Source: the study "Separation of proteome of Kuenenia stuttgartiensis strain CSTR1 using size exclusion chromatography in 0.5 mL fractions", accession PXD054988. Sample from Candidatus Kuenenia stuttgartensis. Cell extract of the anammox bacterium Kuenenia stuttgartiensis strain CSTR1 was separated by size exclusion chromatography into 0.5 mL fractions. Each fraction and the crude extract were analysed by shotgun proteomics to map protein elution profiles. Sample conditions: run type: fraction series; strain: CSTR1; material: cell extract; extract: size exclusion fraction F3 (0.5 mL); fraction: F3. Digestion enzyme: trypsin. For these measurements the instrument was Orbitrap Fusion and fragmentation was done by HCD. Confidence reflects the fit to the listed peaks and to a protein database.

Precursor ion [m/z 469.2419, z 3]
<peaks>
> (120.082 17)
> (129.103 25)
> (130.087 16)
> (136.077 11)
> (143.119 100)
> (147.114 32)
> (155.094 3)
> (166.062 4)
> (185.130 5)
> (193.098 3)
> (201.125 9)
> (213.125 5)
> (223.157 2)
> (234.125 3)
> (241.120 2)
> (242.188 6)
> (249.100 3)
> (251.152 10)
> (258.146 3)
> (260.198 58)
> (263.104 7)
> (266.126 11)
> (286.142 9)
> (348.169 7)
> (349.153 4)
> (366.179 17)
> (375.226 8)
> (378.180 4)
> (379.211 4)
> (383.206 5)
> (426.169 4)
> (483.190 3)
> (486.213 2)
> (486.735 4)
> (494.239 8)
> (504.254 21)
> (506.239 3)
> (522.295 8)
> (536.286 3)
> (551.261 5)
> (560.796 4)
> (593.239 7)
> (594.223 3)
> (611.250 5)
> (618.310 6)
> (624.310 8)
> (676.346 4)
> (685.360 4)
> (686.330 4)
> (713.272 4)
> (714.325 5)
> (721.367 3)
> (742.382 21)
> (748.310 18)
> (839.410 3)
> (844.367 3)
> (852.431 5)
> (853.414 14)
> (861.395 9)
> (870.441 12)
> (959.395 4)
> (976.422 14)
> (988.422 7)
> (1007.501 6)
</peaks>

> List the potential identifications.
[Carbamidomethyl]-IDIHQGYFDLK, probability 0.85

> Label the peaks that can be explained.
F immonium (120.082) | y_1-18 (129.103) | y_1-17 (130.087) | Y immonium (136.077) | a_1 (143.119) | y_1 (147.114) | internal IH-28 (223.157) | y_2-18 (242.188) | internal IH (251.152) | a_2 (258.146) | y_2 (260.198) | internal FD (263.104) | internal HQ (266.126) | b_2 (286.142) | internal QGY (349.153) | internal DIH (366.179) | y_3 (375.226) | internal IHQ (379.211) | internal YFD (426.169) | internal GYFD (483.190) | internal HQGY (486.213) | internal DIHQ (494.239) | y_8^2 (504.254) | y_4 (522.295) | b_4 (536.286) | y_9^2 (560.796) | y_10^2 (618.310) | y_5 (685.360) | b_6 (721.367) | y_6 (742.382) | y_7-18 (852.431) | y_7-17 (853.414) | y_7 (870.441) | y_8 (1007.501)

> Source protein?
Putative outer membrane protein (OMP) (KSMBR1_1628, Q1PZX1, Kuenenia stuttgartiensis), residues 216 to 226 (other genes whose proteins hold it: 1).

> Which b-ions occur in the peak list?
b2, b4 and b6.